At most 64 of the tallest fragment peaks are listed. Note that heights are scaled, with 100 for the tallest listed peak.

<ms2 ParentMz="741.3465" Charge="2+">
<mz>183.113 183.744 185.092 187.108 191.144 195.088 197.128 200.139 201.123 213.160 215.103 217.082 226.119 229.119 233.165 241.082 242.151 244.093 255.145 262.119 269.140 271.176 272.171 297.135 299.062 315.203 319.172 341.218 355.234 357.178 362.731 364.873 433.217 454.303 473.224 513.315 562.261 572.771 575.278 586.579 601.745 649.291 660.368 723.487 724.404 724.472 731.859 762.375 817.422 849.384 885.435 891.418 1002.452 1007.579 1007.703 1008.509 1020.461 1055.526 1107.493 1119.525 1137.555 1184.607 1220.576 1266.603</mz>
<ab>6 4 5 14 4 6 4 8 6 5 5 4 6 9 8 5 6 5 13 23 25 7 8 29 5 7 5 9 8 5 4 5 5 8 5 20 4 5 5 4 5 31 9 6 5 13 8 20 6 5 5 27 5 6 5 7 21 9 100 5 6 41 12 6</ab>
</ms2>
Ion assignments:
319.172,y3
433.217,y4
562.261,y5
649.291,y6
762.375,y7
891.418,y8
1020.461,y9
1107.493,y10
1220.576,y11
262.119,b3
1002.452,y9-H2O
Sequence: GGFISEEISENGSR
Probability correct: 99%
Calculated monoisotopic mass: 1480.6794 Da | Mass error: -0.6 ppm | Explained intensity: 37% | Cleavages seen: 9 of 13 | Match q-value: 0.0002 | Protein: Pre-mRNA-splicing factor SYF1 (SYF1, Q04048) | Protein positions: 193-206 | Protein's organism: Saccharomyces cerevisiae | Neutral mass: 1480.678 Da | Residues whose order the peaks leave open: G1-F3, G12-R14

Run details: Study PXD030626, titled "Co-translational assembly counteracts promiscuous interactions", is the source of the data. Origin (species): Saccharomyces cerevisiae. Strep-Tactin affinity pull-down eluates reduced (TCEP), alkylated (IAA), S-trap tryptic digestion, OASIS desalting; nano-LC C18 (50 cm) 90 min gradient, data-dependent HCD on Orbitrap Fusion Lumos. Recorded for this sample: material: affinity pull-down eluate. Digestion: trypsin. The measurements were made on Orbitrap Fusion Lumos. Note that fragments of known charge are reported as if singly charged.